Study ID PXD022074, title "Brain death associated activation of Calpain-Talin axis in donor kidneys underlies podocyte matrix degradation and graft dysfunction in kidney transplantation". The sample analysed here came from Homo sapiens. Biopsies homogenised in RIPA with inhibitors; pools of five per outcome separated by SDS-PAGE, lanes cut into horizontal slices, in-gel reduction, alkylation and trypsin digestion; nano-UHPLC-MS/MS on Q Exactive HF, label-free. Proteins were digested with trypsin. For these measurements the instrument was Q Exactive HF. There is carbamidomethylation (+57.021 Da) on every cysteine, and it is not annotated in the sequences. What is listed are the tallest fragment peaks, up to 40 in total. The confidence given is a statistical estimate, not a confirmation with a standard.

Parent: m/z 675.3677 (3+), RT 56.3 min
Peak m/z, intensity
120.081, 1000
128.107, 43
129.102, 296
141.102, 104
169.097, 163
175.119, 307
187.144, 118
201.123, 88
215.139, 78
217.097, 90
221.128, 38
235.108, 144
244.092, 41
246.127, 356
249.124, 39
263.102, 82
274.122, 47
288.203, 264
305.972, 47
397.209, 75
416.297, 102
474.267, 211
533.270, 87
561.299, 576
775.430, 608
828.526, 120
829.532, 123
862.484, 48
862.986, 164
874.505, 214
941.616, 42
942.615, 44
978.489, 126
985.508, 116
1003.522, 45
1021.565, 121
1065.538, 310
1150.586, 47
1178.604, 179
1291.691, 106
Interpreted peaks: 175.119: y1 +R, 288.203: y2 +L, 474.267: y4 +GE, 561.299: y5 +S, 775.430: y7 +TL, 874.505: y8 +V, 1021.565: y9 +F, 1003.522: b9, 1150.586: b10 +F, 985.508: b9-H2O, 187.144: int(TL-CO), 201.123: int(VT), 215.139: int(TL), 221.128: int(TF-CO), 249.124: int(TF), 120.081: F immonium
Top candidate: IKNMNSTLTFVTLSGELR
Match probability: 0.90
Molecular formula: C88H150N24O28S; Monoisotopic mass: 2023.0772 Da; Precursor mass error: +2.0 ppm; Matched intensity: 57%; Backbone bonds with an ion: 7 of 17; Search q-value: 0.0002; From protein: Phenazine biosynthesis-like domain-containing protein (PBLD, P30039); Order not fixed by the main ion series: I1-T9, T12-L13, G15-E16